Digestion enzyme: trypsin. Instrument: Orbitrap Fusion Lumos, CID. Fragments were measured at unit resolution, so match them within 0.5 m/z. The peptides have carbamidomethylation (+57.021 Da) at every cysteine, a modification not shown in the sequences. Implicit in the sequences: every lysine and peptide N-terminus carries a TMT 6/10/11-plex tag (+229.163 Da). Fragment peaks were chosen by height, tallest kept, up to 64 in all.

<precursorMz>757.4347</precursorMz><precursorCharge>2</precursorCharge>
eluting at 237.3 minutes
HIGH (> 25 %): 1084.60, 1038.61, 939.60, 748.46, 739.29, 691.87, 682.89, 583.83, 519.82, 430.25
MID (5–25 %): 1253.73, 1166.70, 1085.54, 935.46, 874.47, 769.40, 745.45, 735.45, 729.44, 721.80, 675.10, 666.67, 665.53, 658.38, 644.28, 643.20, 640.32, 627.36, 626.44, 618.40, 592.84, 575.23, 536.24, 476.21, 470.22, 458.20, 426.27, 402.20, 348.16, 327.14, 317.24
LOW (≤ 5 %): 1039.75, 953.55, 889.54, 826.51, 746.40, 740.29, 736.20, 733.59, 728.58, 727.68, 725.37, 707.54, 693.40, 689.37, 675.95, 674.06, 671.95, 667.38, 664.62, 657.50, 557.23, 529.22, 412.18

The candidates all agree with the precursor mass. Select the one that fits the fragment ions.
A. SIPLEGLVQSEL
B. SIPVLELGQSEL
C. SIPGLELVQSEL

Choose A, SIPLEGLVQSEL. Matches among the b and y ions: 15 for A, 10 for B and 11 for C.

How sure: high
Marked peaks: 348.16 y3, 476.21 y4, 575.23 y5, 745.45 y7, 874.47 y8, 1084.60 y10, 317.24 b1, 430.25 b2, 640.32 b4, 769.40 b5, 826.51 b6, 939.60 b7, 1038.61 b8, 1166.70 b9, 1253.73 b10, 458.20 y4-H2O, 557.23 y5-H2O, 412.18 b2-H2O, 402.20 a2, 748.46 precursor-H2O^2+, 746.40 y7 13C, 1039.75 b8 13C, 1085.54 y10 13C